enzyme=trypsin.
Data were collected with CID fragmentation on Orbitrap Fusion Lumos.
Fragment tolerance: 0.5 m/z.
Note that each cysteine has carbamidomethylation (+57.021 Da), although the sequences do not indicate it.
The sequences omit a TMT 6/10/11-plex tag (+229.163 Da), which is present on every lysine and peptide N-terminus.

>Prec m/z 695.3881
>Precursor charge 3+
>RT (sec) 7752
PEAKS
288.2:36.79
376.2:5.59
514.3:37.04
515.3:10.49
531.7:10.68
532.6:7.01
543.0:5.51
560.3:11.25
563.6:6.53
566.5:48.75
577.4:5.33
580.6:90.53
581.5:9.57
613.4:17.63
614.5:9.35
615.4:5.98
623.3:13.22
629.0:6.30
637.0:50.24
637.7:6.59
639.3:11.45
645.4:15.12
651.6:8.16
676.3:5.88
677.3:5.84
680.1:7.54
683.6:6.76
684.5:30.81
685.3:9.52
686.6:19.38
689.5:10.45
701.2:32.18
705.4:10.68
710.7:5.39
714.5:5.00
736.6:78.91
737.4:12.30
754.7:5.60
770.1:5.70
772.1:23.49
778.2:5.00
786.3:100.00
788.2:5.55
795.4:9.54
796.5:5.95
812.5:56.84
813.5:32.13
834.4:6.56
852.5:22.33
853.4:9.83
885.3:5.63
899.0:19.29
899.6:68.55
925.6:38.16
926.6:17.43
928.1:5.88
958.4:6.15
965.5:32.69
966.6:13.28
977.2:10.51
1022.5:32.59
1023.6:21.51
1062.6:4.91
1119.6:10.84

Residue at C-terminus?
Arginine (R)

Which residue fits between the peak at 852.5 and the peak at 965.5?
The gap is 113.0, which matches leucine or isoleucine (L/I), residue mass 113.1.

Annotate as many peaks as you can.
y2 = 288.2; y4 = 514.3; y5 = 613.4; y6 = 684.5; y7 = 812.5; y8 = 925.6; y9 = 1062.6; y9 2+ = 531.7; y10 = 1119.6; y10 2+ = 560.3; b3 = 577.4; b4 = 705.4; b5 = 852.5; b6 = 965.5; b7 = 1022.5; b8 2+ = 580.6; b9 2+ = 637.0; b10 2+ = 701.2; b11 2+ = 736.6; b12 2+ = 786.3; b14 2+ = 899.0; y7-NH3 = 795.4; parent-H2O 3+ = 689.5; y4 iso1 = 515.3; y5 iso1 = 614.5; y6 iso1 = 685.3; y7-NH3 iso1 = 796.5; y7 iso1 = 813.5; b5 iso1 = 853.4; y8 iso1 = 926.6; b6 iso1 = 966.6; b7 iso1 = 1023.6

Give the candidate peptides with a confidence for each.
AFEQFLGHLQAVPELR [99%]

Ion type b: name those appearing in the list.
b3, b4, b5, b6, b7, b8, b9, b10, b11, b12 and b14.

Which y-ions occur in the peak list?
y2, y4, y5, y6, y7, y8, y9 and y10.